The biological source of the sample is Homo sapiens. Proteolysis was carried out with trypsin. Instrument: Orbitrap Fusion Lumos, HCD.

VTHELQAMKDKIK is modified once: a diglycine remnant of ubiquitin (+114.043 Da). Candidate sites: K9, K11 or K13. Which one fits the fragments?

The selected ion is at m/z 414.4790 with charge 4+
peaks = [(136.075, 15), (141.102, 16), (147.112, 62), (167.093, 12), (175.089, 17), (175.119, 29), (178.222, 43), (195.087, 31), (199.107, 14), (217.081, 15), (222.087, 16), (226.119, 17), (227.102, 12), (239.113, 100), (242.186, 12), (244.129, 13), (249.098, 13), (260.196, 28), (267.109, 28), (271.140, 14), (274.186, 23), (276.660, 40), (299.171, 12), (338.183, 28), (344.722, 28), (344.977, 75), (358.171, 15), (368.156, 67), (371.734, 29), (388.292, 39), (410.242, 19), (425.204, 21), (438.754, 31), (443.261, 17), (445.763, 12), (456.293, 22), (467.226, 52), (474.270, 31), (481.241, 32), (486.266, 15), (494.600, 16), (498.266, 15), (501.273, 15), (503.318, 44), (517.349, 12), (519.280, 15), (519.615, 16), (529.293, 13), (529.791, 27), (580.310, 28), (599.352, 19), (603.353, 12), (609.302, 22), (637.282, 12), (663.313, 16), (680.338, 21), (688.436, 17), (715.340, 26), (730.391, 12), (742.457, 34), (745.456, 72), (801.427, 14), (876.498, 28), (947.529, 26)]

The modification is assigned to K9: VTHELQAMK[GG]DKIK. The evidence from y3 at 388.292 and y4 at 503.318 fits K9 and not K11. y1 at 147.112, y3 at 388.292 and y4 at 503.318 can be matched with the modification on K9, but not with it on K13.

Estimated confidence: high
Identified fragments:
m/z 147.112: y1
m/z 242.186: y2-H2O
m/z 260.196: y2
m/z 338.183: b3
m/z 368.156: int THE
m/z 388.292: y3
m/z 438.754: y6²⁺
m/z 467.226: b4
m/z 474.270: y7²⁺
m/z 481.241: int THEL
m/z 486.266: int K[GG]DK
m/z 503.318: y4
m/z 519.280: y12³⁺
m/z 519.615: y12³⁺ iso1
m/z 529.293: y8-H2O²⁺
m/z 529.791: y8-NH3²⁺
m/z 580.310: b5
m/z 599.352: int K[GG]DKI
m/z 745.456: y5
m/z 876.498: y6
m/z 947.529: y7